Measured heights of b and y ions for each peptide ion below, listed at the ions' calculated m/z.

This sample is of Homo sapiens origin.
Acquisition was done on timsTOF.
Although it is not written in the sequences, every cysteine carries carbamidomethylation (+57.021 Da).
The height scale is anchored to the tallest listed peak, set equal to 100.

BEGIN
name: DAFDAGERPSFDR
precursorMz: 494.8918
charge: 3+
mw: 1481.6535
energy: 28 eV
MZ  Abundance  assignment
290.146  30  y2
334.140  26  b3
389.204  51  y6 2+
437.214  20  y3
449.167  11  b4
453.725  37  y7 2+
482.236  57  y8 2+
517.754  100  y9 2+
575.268  66  y10 2+
621.299  20  y5
648.802  72  y11 2+
END

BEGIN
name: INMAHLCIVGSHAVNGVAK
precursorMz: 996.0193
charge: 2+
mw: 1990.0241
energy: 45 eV
MZ  Abundance  assignment
567.271  54  b5
587.351  55  y6
658.388  36  y7
680.355  45  b6
840.385  60  b7
882.479  52  y9
939.501  89  y10
1311.684  34  y13
1404.688  31  b13
1424.768  100  y14
END

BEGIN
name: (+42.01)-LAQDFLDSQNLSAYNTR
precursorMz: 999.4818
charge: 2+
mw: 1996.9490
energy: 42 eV
MZ  Abundance  assignment
355.198  54  b3
390.210  100  y3
470.225  100  b4
553.273  92  y4
617.293  68  b5
624.310  59  y5
711.342  66  y6
730.377  27  b6
824.426  71  y7
932.436  49  b8
938.469  61  y8
1066.528  70  y9
1153.560  41  y10
1174.537  40  b10
1268.587  59  y11
1287.622  37  b11
1374.654  43  b12
1381.671  21  y12
END

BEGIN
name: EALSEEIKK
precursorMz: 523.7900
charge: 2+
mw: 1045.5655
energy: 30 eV
MZ  Abundance  assignment
275.208  27  y2
388.292  10  y3
517.334  24  y4
646.377  44  y5
659.288  28  b6
733.409  100  y6
846.493  41  y7
917.530  17  y8
END

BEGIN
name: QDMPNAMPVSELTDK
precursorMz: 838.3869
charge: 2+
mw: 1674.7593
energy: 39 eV
MZ  Abundance  assignment
244.093  20  b2
262.140  20  y2
363.187  19  y3
375.133  42  b3
472.186  20  b4
476.271  8  y4
586.229  35  b5
605.314  15  y5
657.266  13  b6
692.346  20  y6
788.307  44  b7
791.415  7  y7
888.467  100  y8
984.428  7  b9
1019.508  47  y9
1071.460  12  b10
1090.545  14  y10
1200.502  8  b11
1204.588  9  y11
1301.641  14  y12
1432.681  9  y13
END

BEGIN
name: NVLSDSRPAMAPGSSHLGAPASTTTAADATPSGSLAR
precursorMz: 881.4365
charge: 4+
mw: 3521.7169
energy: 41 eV
MZ  Abundance  assignment
214.119  3  b2
246.156  6  y2
327.203  7  b3
344.193  24  y7 2+
359.240  4  y3
394.717  14  y8 2+
414.235  9  b4
446.272  4  y4
470.746  7  b9 2+
503.294  5  y5
523.267  8  y11 2+
529.262  3  b5
536.266  7  b10 2+
558.786  9  y12 2+
571.785  5  b11 2+
590.326  11  y6
609.310  6  y13 2+
616.294  3  b6
659.833  5  y14 2+
687.378  100  y7
772.395  4  b7
788.426  31  y8
789.392  10  y17 2+
804.383  5  b16 2+
837.918  3  y18 2+
859.463  31  y9
860.925  7  b17 2+
873.437  15  y19 2+
889.436  7  b18 2+
924.955  15  b19 2+
940.485  4  b9
958.490  4  y21 2+
974.490  24  y10
1009.000  6  b21 2+
1045.527  24  y11
1052.516  8  b22 2+
1070.535  5  y23 2+
1071.525  7  b10
1103.039  3  b23 2+
1116.564  9  y12
1142.562  3  y25 2+
1142.562  3  b11
1153.563  15  b24 2+
1191.088  7  y26 2+
1204.087  11  b25 2+
1217.612  6  y13
1226.607  5  y27 2+
1239.606  7  b26 2+
1239.615  4  b12
1275.124  4  b27 2+
1296.636  2  b13
1318.660  4  y14
1332.638  5  b28 2+
1368.156  2  b29 2+
1418.680  2  b30 2+
1419.707  5  y15
END